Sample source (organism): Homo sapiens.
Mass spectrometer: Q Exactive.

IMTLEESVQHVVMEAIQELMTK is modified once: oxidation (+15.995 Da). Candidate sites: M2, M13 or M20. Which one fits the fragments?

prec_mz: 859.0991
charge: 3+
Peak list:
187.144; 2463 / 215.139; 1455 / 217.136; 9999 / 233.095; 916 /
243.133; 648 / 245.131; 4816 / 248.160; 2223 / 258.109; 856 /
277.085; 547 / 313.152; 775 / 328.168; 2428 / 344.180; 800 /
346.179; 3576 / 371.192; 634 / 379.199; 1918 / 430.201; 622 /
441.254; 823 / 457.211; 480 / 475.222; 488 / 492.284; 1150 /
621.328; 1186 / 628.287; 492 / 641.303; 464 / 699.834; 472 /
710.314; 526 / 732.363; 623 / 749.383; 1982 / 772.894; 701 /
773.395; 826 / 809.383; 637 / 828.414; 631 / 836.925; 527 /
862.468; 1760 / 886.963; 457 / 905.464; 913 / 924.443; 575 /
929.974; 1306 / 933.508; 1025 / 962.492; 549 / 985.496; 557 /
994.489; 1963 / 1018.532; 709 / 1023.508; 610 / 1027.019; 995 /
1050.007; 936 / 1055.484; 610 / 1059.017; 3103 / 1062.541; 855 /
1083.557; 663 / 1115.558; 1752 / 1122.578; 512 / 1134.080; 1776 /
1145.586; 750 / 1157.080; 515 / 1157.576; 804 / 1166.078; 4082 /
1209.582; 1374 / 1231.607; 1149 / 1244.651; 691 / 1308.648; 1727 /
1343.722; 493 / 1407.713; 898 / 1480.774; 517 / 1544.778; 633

M13, not M20, is consistent with y3 at 379.199, y5 at 621.328 and y7 at 862.468. The observation of b2 at 245.131, b3 at 346.179 and y20++ at 1166.078 is consistent with M13 and inconsistent with M2. Site: M13. Peptide: IMTLEESVQHVVM(ox)EAIQELMTK.

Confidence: secure
What each peak is:
y2: 248.16
y3: 379.20
y4: 492.28
y5: 621.33
y6: 749.38
y7: 862.47
y8: 933.51
y9: 1062.54
y10: 1209.58
y11: 1308.65
y12: 1407.71
y13: 1544.78
y13++: 772.89
y14++: 836.93
y16++: 929.97
y17++: 994.49
y18++: 1059.02
y19++: 1115.56
y20++: 1166.08
y21++: 1231.61
b2: 245.13
b3: 346.18
y6-NH3: 732.36
y10-CH4SO: 1145.59
y11-CH4SO: 1244.65
y12-CH4SO: 1343.72
y13-CH4SO: 1480.77
y14-NH3++: 828.41
y17-CH4SO++: 962.49
y17-H2O++: 985.50
y18-CH4SO++: 1027.02
y18-H2O++: 1050.01
y19-CH4SO++: 1083.56
y20-CH4SO++: 1134.08
y20-H2O++: 1157.08
y20-NH3++: 1157.58
b3-H2O: 328.17
b4-H2O: 441.25
a2: 217.14
int TL-CO: 187.14
int TL: 215.14
int MT: 233.10
int LE: 243.13
int QE: 258.11
int M(ox)E: 277.09
int TLE: 344.18
int IQE: 371.19
int MTLE: 475.22
y13++ isotope: 773.40